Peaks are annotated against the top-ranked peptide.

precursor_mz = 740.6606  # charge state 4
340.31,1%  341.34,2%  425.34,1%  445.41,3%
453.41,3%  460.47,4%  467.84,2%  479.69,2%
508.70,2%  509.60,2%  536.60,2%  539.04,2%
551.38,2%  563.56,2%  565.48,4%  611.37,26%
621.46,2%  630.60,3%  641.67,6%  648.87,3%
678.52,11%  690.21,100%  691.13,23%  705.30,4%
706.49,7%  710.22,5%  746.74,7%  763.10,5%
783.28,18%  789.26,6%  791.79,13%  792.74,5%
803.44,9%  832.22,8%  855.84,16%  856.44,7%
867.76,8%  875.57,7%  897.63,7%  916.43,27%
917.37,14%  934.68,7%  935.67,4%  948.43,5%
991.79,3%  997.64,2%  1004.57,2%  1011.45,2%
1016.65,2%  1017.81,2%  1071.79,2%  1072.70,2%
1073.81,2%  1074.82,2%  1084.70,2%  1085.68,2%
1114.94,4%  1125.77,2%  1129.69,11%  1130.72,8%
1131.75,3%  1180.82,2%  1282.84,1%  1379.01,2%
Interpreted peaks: no assignments
Possible peptides: not identified

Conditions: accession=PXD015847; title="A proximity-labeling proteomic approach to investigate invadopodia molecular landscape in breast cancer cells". The sample analysed here came from Homo sapiens. Recorded for this sample: strain: MDA-MB-231; material: cells; extract: avidin pulldown of biotinylated proteins. The digestion used trypsin. These spectra were measured on LTQ Orbitrap Velos. Low-resolution MS/MS; allow 0.5 m/z on fragment masses.